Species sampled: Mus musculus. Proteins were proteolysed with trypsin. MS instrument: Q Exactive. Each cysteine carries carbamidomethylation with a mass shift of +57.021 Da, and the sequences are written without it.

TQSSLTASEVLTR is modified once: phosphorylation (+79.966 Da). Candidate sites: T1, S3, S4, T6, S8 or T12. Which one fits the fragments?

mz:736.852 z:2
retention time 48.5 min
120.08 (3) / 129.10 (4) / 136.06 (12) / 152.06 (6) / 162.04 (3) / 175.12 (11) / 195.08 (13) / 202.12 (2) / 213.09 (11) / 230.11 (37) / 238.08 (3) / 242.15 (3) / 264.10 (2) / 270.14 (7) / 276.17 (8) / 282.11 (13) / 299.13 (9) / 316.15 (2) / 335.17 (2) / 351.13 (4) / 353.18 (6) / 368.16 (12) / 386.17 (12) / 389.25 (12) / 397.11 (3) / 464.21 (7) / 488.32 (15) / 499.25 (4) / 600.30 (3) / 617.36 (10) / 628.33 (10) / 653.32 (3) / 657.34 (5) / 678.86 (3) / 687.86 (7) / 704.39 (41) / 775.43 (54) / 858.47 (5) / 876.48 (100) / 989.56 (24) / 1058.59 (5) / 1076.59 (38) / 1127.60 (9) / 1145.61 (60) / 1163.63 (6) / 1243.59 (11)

The observation of b3 at 397.11 and y10 at 1076.59 is consistent with S3 and inconsistent with S4. Localization to S3 is in line with b2 at 230.11 and y11 at 1243.59; localization to T1 is not. A fit to y8 at 876.48, y9 at 989.56 and y10 at 1076.59 is obtained with S3 and not with T6. The site is S3, that is, TQS(ph)SLTASEVLTR.

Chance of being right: 0.98
Peak assignments: 175.12 = y1, 202.12 = a2, 213.09 = b2-NH3, 230.11 = b2, 276.17 = y2, 299.13 = b3-H3PO4, 316.15 = internal-SEV, 386.17 = b4-H3PO4, 389.25 = y3, 397.11 = b3, 488.32 = y4, 499.25 = b5-H3PO4, 600.30 = b6-H3PO4, 617.36 = y5, 687.86 = p-H3PO4 2+, 704.39 = y6, 775.43 = y7, 858.47 = y8-H2O, 876.48 = y8, 989.56 = y9, 1058.59 = y10-H2O, 1076.59 = y10, 1145.61 = y11-H3PO4, 1243.59 = y11